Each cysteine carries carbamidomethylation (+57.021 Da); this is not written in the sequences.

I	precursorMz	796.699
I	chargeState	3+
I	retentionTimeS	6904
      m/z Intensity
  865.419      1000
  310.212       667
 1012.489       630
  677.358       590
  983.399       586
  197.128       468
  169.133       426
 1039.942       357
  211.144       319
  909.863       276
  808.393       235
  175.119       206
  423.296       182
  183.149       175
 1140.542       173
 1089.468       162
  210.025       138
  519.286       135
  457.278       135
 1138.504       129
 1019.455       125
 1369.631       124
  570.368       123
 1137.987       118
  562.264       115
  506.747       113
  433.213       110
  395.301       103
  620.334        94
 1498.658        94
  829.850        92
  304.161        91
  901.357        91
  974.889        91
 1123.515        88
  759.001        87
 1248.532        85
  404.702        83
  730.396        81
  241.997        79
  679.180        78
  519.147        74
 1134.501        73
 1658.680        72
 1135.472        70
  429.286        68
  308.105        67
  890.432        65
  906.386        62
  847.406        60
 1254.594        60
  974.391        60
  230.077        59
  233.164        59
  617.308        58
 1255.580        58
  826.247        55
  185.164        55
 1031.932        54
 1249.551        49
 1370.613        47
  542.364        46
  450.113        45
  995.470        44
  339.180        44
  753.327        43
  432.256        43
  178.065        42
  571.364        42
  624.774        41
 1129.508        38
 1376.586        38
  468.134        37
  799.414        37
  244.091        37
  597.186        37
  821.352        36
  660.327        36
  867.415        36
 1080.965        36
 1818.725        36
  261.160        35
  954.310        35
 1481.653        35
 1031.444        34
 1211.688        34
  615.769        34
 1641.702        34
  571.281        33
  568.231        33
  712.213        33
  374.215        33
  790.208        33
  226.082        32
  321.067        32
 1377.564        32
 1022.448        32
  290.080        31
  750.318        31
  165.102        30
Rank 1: IPVIFCCEN[+0.9840]NQFGMGTSKER [65%]; alternatively IPVIFCCENN[+0.9840]QFGMGTSKER [35%]
The doubt is over which residue is modified.
Neutral mass: 2387.075 Da
Labelled peaks for the first candidate: {"169.13": "internal PV-28", "175.12": "y1", "183.15": "a2", "197.13": "internal PV", "211.14": "b2", "230.08": "internal N[+0.9840]N", "233.16": "internal IF-28", "261.16": "internal IF", "290.08": "internal CE", "304.16": "y2", "308.11": "internal FC", "310.21": "b3", "321.07": "internal CC", "339.18": "y6^2+", "395.30": "a4", "404.70": "y7^2+", "423.30": "b4", "432.26": "y3", "433.21": "y8^2+", "450.11": "internal CCE", "457.28": "internal PVIF", "468.13": "internal FCC", "506.75": "y9^2+", "519.15": "internal CEN[+0.9840]N", "519.29": "y4", "562.26": "y10-17^2+", "570.37": "b5", "617.31": "internal PVIFC", "620.33": "y5", "660.33": "y6-17", "677.36": "y6", "730.40": "b6", "759.00": "y19^3+", "808.39": "y7", "829.85": "y14^2+", "847.41": "y8-18", "865.42": "y8", "890.43": "b7", "901.36": "y15-17^2+", "909.86": "y15^2+", "974.39": "y16-18^2+", "974.89": "y16-17^2+", "983.40": "y16^2+", "995.47": "y9-17", "1012.49": "y9", "1019.46": "b8", "1039.94": "y17^2+", "1080.97": "y18-17^2+", "1089.47": "y18^2+", "1123.52": "y10-17", "1134.50": "b9", "1137.99": "y19^2+", "1140.54": "y10", "1248.53": "b10", "1254.59": "y11", "1369.63": "y12", "1376.59": "b11", "1481.65": "y13-17", "1498.66": "y13", "1658.68": "y14", "1818.73": "y15"}

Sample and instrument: Species in the dataset: Leishmania tarentolae and Trypanosoma cruzi cruzi. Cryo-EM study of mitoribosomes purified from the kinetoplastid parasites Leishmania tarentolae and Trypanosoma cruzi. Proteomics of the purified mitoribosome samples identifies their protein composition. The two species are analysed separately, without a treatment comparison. Enzymatic digestion was performed using trypsin. Acquisition was done on Q Exactive.